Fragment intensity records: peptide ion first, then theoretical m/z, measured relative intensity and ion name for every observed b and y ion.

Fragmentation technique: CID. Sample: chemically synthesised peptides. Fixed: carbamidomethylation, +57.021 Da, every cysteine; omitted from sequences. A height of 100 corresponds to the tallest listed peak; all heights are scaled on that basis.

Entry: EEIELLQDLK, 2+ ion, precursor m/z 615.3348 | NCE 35
[259.092,8] b2
[260.197,14] y2
[372.177,4] b3
[375.224,35] y3
[429.750,2] y7++
[486.292,32] y8++
[501.219,5] b4
[503.282,100] y4
[550.814,3] y9++
[727.387,12] b6
[729.451,59] y6
[855.446,6] b7
[858.493,50] y7
[970.473,7] b8
[971.577,24] y8
[1083.557,7] b9

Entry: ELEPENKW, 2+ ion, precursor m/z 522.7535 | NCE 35
[205.097,20] y1
[243.134,10] b2
[333.192,10] y2
[337.169,53] y5++
[372.177,16] b3
[401.690,10] y6++
[420.709,11] b7++
[447.235,16] y3
[458.232,4] y7++
[469.229,7] b4
[576.278,3] y4
[598.272,4] b5
[673.330,100] y5
[712.315,2] b6
[802.373,16] y6
[840.410,15] b7
[915.457,2] y7

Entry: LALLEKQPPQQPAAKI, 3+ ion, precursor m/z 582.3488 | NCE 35
[185.128,10] b2
[250.166,2] y5++
[260.197,9] y2
[298.213,20] b3
[331.234,2] y3
[378.224,1] y7++
[398.750,6] b7++
[402.271,1] y4
[411.297,13] b4
[426.751,5] y8++
[447.276,6] b8++
[475.277,86] y9++
[495.803,4] b9++
[499.324,30] y5
[539.306,14] y10++
[540.339,7] b5
[559.832,12] b10++
[603.354,18] y11++
[623.861,21] b11++
[627.382,6] y6
[667.875,58] y12++
[668.434,54] b6
[707.906,9] b13++
[724.417,77] y13++
[743.425,42] b14++
[755.441,3] y7
[780.959,100] y14++
[796.493,30] b7
[807.472,21] b15++
[816.478,13] y15++
[852.494,5] y8
[893.545,1] b8
[949.547,4] y9
[990.598,1] b9

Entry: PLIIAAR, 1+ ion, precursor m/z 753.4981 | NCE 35
[211.144,7] b2
[246.156,4] y2
[317.193,6] y3
[324.228,100] b3
[430.277,9] y4
[437.312,47] b4
[508.349,55] b5
[543.361,8] y5
[579.386,37] b6
[656.445,6] y6

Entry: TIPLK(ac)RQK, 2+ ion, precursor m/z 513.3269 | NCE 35
[215.139,3] b2
[406.261,100] y6++
[431.272,1] y3
[601.378,3] y4
[714.462,1] y5
[811.515,25] y6

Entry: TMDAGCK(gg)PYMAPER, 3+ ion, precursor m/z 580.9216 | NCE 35
[175.119,1] y1
[233.095,14] b2
[348.122,9] b3
[401.214,17] y3
[419.159,4] b4
[432.208,38] y7++
[439.678,6] b7++
[472.251,17] y4
[476.181,2] b5
[488.205,2] b8++
[553.277,9] y8++
[569.736,7] b9++
[603.292,15] y5
[633.292,4] y9++
[635.257,4] b10++
[636.212,6] b6
[661.803,19] y10++
[670.775,3] b11++
[697.321,26] y11++
[754.835,100] y12++
[766.355,4] y6
[820.355,4] y13++
[863.408,17] y7
[878.349,11] b7

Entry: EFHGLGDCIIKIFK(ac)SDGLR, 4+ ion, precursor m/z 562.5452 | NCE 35
[274.145,3] y5++
[288.203,1] y2
[345.224,10] y3
[359.198,4] y6++
[378.669,5] b7++
[406.912,3] y10+++
[424.213,1] b11+++
[432.732,3] y7++
[444.606,12] y11+++
[458.685,19] b8++
[460.251,19] y4
[489.274,2] y8++
[497.950,14] y12+++
[510.931,2] b13+++
[515.227,22] b9++
[536.292,5] y13+++
[547.283,42] y5
[553.322,87] y9++
[555.299,3] y14+++
[567.632,1] b14+++
[571.769,2] b10++
[584.283,2] b5
[592.994,1] y15+++
[596.643,8] b15+++
[609.864,100] y10++
[612.001,1] y16+++
[635.816,3] b11++
[641.304,1] b6
[653.993,2] b17+++
[657.688,9] y17+++
[666.406,42] y11++
[692.358,4] b12++
[717.389,2] y6
[746.421,11] y12++
[756.331,8] b7
[765.892,23] b13++
[803.935,2] y13++
[850.945,6] b14++
[916.362,8] b8
[917.498,5] y16++
[977.541,1] y8
[1029.446,3] b9

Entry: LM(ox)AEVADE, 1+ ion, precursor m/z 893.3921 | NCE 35
[261.127,2] b2
[332.164,3] b3
[334.124,4] y3
[433.193,7] y4
[461.206,21] b4
[560.275,60] b5
[562.235,2] y5
[631.312,63] b6
[633.273,31] y6
[746.339,100] b7
[780.308,2] y7

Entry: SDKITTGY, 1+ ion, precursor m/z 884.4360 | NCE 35
[331.161,14] b3
[340.150,4] y3
[441.198,5] y4
[444.245,100] b4
[545.293,59] b5
[554.282,12] y5
[646.341,82] b6
[682.377,35] y6
[703.362,54] b7
[797.404,2] y7

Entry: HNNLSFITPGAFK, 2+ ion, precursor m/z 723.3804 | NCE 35
[252.109,20] b2
[294.181,10] y2
[365.218,3] y3
[366.152,8] b3
[367.216,1] y7++
[422.240,5] y4
[464.238,1] b8++
[479.236,20] b4
[519.293,100] y5
[541.275,2] b10++
[566.268,8] b5
[576.793,5] b11++
[597.830,1] y11++
[620.340,58] y6
[650.328,3] b12++
[654.851,6] y12++
[713.337,17] b6
[733.424,28] y7
[826.421,36] b7
[880.493,38] y8
[927.468,46] b8
[967.525,63] y9
[1024.521,1] b9
[1080.609,30] y10
[1081.542,13] b10
[1152.580,19] b11
[1194.652,61] y11
[1299.648,12] b12
[1308.695,35] y12

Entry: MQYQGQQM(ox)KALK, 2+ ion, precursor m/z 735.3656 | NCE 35
[260.106,30] b2
[331.234,12] y3
[423.170,18] b3
[459.329,7] y4
[460.255,4] y8++
[524.284,6] y9++
[551.228,7] b4
[570.252,2] b9++
[606.364,100] y5
[608.250,4] b5
[662.313,5] b11++
[669.845,14] y11++
[862.482,5] y7
[864.367,3] b7
[919.503,46] y8
[1011.402,3] b8
[1047.562,16] y9
[1139.497,3] b9
[1210.625,48] y10
[1323.618,16] b11